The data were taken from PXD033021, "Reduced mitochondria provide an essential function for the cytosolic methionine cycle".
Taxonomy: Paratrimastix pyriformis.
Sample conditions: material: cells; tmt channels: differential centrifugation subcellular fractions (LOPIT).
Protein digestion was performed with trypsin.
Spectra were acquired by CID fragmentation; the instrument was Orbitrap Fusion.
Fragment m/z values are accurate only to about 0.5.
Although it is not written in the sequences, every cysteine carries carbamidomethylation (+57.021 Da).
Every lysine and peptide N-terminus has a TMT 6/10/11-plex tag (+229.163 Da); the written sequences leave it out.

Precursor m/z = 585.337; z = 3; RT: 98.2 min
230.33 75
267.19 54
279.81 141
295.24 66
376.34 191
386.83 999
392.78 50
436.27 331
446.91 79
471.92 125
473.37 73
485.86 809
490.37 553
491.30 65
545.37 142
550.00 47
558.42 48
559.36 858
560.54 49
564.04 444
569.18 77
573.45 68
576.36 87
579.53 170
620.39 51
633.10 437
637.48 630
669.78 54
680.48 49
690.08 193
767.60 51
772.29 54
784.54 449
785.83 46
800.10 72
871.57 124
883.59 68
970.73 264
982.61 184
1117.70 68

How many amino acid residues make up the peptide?
11 residues.

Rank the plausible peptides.
RGDVDVVFFNK (prob. 0.99)

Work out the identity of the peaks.
| m/z | ion |
|---|---|
| 386.83 | b5++ |
| 559.36 | b8++ |
| 485.86 | b7++ |
| 637.48 | y3 |
| 490.37 | y2 |
| 784.54 | y4 |
| 633.10 | b9++ |
| 436.27 | b6++ |
| 970.73 | b7 |
| 690.08 | b10++ |
| 376.34 | y1 |
| 982.61 | y6 |
| 579.53 | parent-H2O+++ |
| 279.81 | b3++ |
| 871.57 | b6 |
| 473.37 | y2-NH3 |
| 1117.70 | b8 |
| 883.59 | y5 |
| 491.30 | y2 13C |
| 620.39 | y3-NH3 |
| 392.78 | y4++ |
| 558.42 | b3 |

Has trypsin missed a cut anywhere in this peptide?
The chain stayed uncut after R1, which makes 1.

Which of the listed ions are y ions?
y1, y2, y3, y4, y5 and y6.

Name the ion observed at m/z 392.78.
mz=392.78; ion=y4++; description=the last 4 residues (FFNK), charge 2+